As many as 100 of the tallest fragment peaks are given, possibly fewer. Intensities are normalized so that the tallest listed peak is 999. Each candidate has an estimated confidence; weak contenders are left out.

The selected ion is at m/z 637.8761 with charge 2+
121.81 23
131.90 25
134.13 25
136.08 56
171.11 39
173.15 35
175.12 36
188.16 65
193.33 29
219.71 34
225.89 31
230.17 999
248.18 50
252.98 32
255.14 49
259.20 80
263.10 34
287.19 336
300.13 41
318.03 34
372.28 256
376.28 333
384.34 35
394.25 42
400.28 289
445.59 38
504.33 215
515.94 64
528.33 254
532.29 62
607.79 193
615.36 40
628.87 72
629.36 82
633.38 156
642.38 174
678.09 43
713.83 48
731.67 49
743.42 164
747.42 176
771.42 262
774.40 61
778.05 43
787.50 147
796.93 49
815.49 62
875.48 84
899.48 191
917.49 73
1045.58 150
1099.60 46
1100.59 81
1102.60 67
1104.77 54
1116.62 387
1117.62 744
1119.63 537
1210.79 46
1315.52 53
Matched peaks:
  376.28 y1 +K[TMT6plex]
  504.33 y2 +Q
  633.38 y3 +E
  747.42 y4 +N
  875.48 y5 +Q
  287.19 b1 +[TMT6plex]-G
  400.28 b2 +L
  528.33 b3 +Q
  642.38 b4 +N
  771.42 b5 +E
  899.48 b6 +Q
  615.36 y3-H2O
  259.20 a1
  372.28 a2
  743.42 a5
  628.87 precursor-H2O^2
  629.36 precursor-NH3^2
  230.17 whole tag
Proposed sequence: [TMT6plex]-GLQNEQK[TMT6plex]
Certainty: secure, 99%
Lower-ranked matches: none found
Modified residues: a TMT 6/10/11-plex tag on the N-terminus and a TMT 6/10/11-plex tag on K7
Share of listed intensity explained: 52%
Backbone bonds with an ion: 6 of 6
Neutral mass: 1273.738 Da
Cleavage: one end was not made by the enzyme
Residues the ladder does not order: none

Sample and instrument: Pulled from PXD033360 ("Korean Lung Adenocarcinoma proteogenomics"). The sample analysed here came from Homo sapiens. Sample conditions: material: lung tissue; clinical group: never-smoker lung adenocarcinoma without EGFR or ALK alteration; extract: tryptic peptides, high-pH reversed-phase fraction, global proteome; fraction: 15. enzyme=trypsin. Which instrument and fragmentation? Q Exactive and HCD.